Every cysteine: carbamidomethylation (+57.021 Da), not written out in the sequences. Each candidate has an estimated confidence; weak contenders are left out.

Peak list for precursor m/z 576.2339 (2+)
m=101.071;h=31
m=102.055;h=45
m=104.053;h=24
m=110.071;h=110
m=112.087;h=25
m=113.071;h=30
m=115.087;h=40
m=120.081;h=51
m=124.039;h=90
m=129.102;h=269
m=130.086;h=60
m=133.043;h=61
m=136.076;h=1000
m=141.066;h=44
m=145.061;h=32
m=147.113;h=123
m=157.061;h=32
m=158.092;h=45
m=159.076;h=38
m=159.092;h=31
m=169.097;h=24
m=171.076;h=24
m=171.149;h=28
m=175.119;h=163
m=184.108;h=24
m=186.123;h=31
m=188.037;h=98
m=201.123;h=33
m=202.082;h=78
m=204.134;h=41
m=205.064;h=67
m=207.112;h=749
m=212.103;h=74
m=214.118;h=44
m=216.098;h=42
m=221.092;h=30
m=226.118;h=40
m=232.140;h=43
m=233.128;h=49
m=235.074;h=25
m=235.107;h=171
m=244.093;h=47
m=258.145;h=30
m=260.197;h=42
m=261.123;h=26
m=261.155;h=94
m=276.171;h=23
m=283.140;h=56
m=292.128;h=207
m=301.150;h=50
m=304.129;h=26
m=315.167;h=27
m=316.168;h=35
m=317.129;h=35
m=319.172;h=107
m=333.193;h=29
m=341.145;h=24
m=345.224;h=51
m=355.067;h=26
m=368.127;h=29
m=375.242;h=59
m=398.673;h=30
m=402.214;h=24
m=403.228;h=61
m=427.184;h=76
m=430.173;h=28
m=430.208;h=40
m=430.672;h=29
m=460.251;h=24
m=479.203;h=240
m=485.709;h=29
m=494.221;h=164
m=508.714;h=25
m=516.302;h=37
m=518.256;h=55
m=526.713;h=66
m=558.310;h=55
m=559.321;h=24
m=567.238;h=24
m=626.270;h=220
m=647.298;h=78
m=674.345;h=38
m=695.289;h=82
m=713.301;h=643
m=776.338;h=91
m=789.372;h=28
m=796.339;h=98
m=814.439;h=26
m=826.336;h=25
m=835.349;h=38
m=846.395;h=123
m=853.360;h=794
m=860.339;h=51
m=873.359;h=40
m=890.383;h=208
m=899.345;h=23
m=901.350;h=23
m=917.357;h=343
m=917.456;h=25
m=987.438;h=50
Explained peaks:
175.119: y1
232.140: y2
319.172: y3
479.203: y4
626.270: y5
713.301: y6
860.339: y7
430.672: y7^2
917.357: y8
235.107: b2
292.128: b3
158.092: y1-NH3
695.289: y6-H2O
796.339: y7-CH4SO
398.673: y7-CH4SO^2
853.360: y8-CH4SO
899.345: y8-H2O
207.112: a2
145.061: int(SG)
205.064: int(GM[Oxidation])
221.092: int(YG)
235.074: int(M[Oxidation]S)
368.127: int(YGM[Oxidation])
104.053: immonium M
112.087: immonium R-NH3
120.081: immonium F
133.043: immonium C(cam)
136.076: immonium Y
Proposed peptides:
* AYGM[Oxidation]SFCSGR (prob. 0.99)
Modifications: oxidation on M4
Calculated monoisotopic mass: 1150.4536 Da
Precursor error: -0.3 ppm
Bond coverage: 8 of 9
Observed mass: 1150.453 Da
Stretches of unproven order: A1-Y2

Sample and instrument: The sample was prepared from Actinia fragacea. Recorded for this sample: extract: SDT buffer protein extract, trypsin digest. Digest: trypsin. Spectra from Q Exactive HF.